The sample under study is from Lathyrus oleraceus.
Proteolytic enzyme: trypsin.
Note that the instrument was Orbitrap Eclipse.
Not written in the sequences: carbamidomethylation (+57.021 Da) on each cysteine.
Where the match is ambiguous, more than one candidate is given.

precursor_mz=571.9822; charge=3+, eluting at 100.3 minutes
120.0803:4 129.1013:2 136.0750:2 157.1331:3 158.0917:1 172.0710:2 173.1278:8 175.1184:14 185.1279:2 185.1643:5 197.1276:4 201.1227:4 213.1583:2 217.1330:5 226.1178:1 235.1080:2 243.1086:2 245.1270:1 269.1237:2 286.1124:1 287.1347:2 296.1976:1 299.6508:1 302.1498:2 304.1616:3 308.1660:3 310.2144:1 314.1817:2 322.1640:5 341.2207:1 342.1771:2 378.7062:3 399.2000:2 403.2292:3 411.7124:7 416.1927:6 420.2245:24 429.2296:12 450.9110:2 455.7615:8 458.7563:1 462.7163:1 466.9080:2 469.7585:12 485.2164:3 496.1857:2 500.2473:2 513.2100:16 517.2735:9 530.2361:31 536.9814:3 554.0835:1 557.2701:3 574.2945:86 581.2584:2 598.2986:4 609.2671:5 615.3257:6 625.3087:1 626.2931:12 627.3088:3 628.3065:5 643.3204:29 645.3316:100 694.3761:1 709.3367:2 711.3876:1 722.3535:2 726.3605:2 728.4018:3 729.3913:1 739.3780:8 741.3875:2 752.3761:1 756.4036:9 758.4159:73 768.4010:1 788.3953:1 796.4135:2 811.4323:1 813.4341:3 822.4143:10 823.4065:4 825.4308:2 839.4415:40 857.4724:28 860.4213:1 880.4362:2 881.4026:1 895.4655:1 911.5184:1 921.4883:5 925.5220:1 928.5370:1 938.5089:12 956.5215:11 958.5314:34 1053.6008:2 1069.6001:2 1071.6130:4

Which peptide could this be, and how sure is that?
PFGNNLLTVIAGNVER (high, 99%)

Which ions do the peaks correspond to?
y1 +R 175.1184 | y2 +E 304.1616 | y3 +V 403.2292 | y4 +N 517.2735 | y5 +G 574.2945 | y6 +A 645.3316 | y7 +I 758.4159 | y9 +TV 958.5314 | y10 +L 1071.6130 | b2 +PF 245.1270 | b3 +G 302.1498 | b4 +N 416.1927 | b5 +N 530.2361 | b6 +L 643.3204 | b7 +L 756.4036 | b9 +TV 956.5215 | b10 +I 1069.6001 | y1-NH3 158.0917 | y2-NH3 287.1347 | y4-NH3 500.2473 | y5-NH3 557.2701 | y6-NH3 628.3065 | y7-NH3 741.3875 | y10-H2O 1053.6008 | b5-NH3 513.2100 | b6-H2O 625.3087 | b6-NH3 626.2931 | b7-NH3 739.3780 | b8-H2O 839.4415 | b9-H2O 938.5089 | a2 217.1330 | a6 615.3257 | precursor++ 857.4724 | internal-IA-CO 157.1331 | internal-GN 172.0710 | internal-TV-CO 173.1278 | internal-IA 185.1279 | internal-VI-CO 185.1643 | internal-TV 201.1227 | internal-VI 213.1583 | internal-AGN 243.1086 | internal-GNN 286.1124 | internal-NLL 341.2207 | internal-NNL 342.1771 | internal-GNNL 399.2000 | Imm-F 120.0803